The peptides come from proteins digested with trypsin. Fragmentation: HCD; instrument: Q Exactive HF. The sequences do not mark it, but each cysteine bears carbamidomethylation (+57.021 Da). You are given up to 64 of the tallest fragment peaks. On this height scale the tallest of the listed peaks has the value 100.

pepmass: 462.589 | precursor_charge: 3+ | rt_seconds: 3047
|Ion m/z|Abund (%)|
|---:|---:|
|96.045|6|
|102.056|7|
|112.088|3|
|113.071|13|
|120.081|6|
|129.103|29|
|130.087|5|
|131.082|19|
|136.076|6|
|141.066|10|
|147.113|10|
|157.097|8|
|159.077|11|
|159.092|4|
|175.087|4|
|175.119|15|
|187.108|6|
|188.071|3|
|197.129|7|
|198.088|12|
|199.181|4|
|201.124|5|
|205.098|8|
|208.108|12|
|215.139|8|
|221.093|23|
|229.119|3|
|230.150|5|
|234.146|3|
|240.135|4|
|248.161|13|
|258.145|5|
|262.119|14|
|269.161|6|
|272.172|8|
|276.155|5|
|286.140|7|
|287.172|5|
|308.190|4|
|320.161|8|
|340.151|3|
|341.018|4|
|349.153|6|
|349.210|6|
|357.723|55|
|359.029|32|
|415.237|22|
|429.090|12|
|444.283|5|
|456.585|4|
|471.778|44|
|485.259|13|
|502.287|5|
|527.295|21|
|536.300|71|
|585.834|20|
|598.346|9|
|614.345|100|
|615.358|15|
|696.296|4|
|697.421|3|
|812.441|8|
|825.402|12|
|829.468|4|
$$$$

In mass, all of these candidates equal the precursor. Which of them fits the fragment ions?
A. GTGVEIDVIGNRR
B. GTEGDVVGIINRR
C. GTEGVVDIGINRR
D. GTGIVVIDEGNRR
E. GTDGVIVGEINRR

A, that is, GTGVEIDVIGNRR. Matches (b and y ions) = 11 for A, 3 for B, 6 for C, 5 for D and 3 for E.

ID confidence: confident
Assignments:
102.06	imm. E
112.09	imm. R-NH3
129.10	internal GV-CO
131.08	a2
141.07	b2-H2O
157.10	internal GV
159.08	b2
175.12	y1
198.09	b3-H2O
201.12	internal VE-CO
229.12	internal VE
240.14	internal TGV-H2O
258.15	internal TGV
286.14	internal GVE
308.19	y5²⁺
349.21	y6-NH3²⁺
357.72	y6²⁺
415.24	y7²⁺
456.59	prec-H2O³⁺
471.78	y8²⁺
485.26	y4-NH3
502.29	y4
527.30	y9-H2O²⁺
536.30	y9²⁺
585.83	y10²⁺
598.35	y5-NH3
614.35	y11²⁺
812.44	y7-NH3
829.47	y7